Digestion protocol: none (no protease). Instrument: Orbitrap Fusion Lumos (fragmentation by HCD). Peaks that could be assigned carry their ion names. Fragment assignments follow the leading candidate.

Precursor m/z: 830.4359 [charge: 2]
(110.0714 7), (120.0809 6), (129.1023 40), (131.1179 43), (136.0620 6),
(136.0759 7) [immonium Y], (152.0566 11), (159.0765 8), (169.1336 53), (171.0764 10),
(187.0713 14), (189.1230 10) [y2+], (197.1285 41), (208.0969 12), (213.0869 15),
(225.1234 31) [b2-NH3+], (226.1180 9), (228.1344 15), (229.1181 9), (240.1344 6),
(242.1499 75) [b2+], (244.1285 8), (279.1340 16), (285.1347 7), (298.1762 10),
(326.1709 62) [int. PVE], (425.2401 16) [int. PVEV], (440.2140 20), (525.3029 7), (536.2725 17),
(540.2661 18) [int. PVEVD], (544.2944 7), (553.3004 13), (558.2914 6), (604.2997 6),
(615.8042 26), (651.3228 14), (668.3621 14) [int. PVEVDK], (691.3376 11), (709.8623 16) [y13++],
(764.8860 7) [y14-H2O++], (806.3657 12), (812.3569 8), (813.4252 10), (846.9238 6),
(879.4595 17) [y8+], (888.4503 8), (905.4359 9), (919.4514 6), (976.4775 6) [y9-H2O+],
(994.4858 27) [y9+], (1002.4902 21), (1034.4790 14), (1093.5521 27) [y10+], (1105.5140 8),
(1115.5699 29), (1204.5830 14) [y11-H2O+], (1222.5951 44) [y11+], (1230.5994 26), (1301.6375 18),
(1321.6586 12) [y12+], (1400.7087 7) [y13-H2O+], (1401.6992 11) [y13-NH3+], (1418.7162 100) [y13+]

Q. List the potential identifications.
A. IQPVEVDKYGNIDAV
Certainty: high

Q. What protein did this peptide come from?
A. Glycine dehydrogenase (decarboxylating), mitochondrial (GLDC, P23378), residues 665 to 679.

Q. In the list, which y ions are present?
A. y2, y8, y9, y10, y11, y12 and y13.

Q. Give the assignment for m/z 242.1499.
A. The ion observed at m/z 242.1499 is b2+. It represents the first 2 residues (IQ), charge 1+.